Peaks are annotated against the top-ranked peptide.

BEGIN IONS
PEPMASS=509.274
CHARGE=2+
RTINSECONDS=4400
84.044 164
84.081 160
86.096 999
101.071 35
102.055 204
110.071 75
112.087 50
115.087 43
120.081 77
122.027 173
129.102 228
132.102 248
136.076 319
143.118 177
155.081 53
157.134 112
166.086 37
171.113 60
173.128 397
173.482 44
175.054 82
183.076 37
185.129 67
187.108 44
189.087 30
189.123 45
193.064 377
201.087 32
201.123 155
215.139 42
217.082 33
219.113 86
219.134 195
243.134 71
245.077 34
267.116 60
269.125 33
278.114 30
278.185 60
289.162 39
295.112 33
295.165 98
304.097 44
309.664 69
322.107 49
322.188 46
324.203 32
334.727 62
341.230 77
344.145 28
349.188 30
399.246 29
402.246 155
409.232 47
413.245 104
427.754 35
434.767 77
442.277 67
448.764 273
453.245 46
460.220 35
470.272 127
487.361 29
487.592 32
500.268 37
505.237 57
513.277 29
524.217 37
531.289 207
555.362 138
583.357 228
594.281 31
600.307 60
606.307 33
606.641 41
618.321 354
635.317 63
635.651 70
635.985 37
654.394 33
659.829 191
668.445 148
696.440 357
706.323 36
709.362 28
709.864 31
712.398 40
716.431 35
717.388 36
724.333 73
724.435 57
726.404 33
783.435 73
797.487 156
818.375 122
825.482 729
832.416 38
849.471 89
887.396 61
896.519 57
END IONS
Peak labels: 84.04 immonium E-H2O, 86.10 immonium L/I, 102.06 immonium E, 112.09 immonium R-NH3, 122.03 y1, 157.13 a2, 175.05 y2-H2O, 185.13 b2, 193.06 y2, 304.10 y3-H2O, 322.11 y3, 324.20 b3-NH3, 341.23 b3, 413.25 b7^2, 442.28 a4, 448.76 b8^2, 453.25 b4-NH3, 470.27 b4, 500.27 parent-H2O^2, 555.36 a5, 583.36 b5, 668.45 a6, 696.44 b6, 797.49 a7, 825.48 b7, 896.52 b8
Assignment: ALRELLEAC [confident, 99%]
Mods: none
Calculated mass: 1016.5325 Da
Share of listed intensity explained: 46%
Backbone bonds with an ion: 7 of 8
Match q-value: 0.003
Protein: Poly [ADP-ribose] polymerase tankyrase-1 (TNKS, O95271)

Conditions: In terms of species, the sample is from Homo sapiens. Recorded for this sample: run type: fraction series; strain: SK-N-MC expressing HLA-A*02:01; material: cells; health: Ewing sarcoma; treatment: interferon gamma; dose: 100 IU/mL; time: 24 h; extract: HLA class I peptides (bb7.2 immunoprecipitation); fraction: 6. The peptides went into the measurement without being digested by a protease. Fragmentation was carried out by HCD, with Orbitrap Fusion as the instrument.